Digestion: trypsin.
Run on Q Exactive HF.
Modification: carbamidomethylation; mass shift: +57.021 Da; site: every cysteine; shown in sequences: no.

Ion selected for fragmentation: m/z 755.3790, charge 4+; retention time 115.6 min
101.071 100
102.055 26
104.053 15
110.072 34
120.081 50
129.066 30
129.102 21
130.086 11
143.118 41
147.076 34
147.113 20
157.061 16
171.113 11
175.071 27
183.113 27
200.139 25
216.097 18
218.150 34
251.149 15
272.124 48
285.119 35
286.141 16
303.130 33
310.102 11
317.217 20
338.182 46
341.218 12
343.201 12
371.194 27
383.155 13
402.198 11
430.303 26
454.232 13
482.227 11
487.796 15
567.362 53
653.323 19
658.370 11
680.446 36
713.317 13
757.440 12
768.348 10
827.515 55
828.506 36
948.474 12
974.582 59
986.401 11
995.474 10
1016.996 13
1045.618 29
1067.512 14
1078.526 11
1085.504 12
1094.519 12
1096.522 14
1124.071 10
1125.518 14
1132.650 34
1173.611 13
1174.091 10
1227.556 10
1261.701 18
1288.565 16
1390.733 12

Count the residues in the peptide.
Its length is 28 residues.

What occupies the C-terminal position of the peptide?
Lysine, K.

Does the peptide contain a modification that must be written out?
Negative.

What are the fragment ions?
101.071 immonium Q | 102.055 immonium E | 104.053 immonium M | 110.072 immonium H | 120.081 immonium F | 129.102 y1-H2O | 130.086 y1-NH3 | 143.118 VA-CO internal | 147.076 a2 | 147.113 y1 | 157.061 b2-H2O | 171.113 VA internal | 175.071 b2 | 200.139 y2-H2O | 216.097 SQ internal | 218.150 y2 | 251.149 LH internal | 272.124 VDG internal | 285.119 b3-H2O | 303.130 b3 | 317.217 y3 | 371.194 VDGV internal | 402.198 b4 | 430.303 y4 | 487.796 y8++ | 567.362 y5 | 680.446 y6 | 827.515 y7 | 948.474 y17++ | 974.582 y8 | 1016.996 y18++ | 1045.618 y9 | 1067.512 y19++ | 1124.071 y20++ | 1132.650 y10 | 1261.701 y11 | 1390.733 y12

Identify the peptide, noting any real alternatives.
1) SSQVDGVVITHGTDTMEESAFFLHLVAK (0.99)